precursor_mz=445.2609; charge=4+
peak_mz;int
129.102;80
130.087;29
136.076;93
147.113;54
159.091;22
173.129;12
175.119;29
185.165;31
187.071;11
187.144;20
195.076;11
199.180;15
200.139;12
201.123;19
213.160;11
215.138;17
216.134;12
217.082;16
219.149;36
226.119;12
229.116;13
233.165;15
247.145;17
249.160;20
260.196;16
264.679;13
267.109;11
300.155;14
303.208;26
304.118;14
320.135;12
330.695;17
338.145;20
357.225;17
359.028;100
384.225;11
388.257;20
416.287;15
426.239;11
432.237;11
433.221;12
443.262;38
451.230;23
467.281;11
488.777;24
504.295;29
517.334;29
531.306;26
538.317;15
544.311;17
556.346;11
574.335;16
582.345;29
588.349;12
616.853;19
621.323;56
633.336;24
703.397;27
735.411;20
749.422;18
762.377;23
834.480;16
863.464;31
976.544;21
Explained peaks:
136.076  immonium Y
129.102  y(1)-H2O
621.323  y(5)
147.113  y(1)
443.262  b(4)
863.464  y(7)
130.087  y(1)-NH3
488.777  y(8)++
976.544  y(8)
749.422  y(6)
538.317  y(9)++
216.134  b(2)
556.346  b(5)
426.239  b(4)-NH3
432.237  y(7)++
Assignment: SKNILFVINKPDVYK
Match confidence: 0.99
Modifications: none | Precursor error: +0.4 ppm | Explained intensity: 34% | Bond coverage: 9 of 14 | Observed mass: 1777.014 Da
Another precursor seems to contribute: EHALLSYTLGVK, 3+, precursor 444.25. Ions: b(2) 267.109, b(3) 338.145, y(4) 416.287, b(4) 451.230, y(5) 517.334

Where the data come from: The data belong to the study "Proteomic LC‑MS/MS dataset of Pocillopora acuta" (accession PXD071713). Material from Pocillopora acuta was analysed. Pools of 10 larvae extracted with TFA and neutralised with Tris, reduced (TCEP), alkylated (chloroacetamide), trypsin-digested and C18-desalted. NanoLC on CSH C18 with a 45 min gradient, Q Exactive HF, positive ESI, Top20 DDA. Recorded for this sample: material: whole larvae (pool of 10); time: stage 4 settler. Proteins were cut into peptides with trypsin. Run on Q Exactive HF, fragmented with HCD.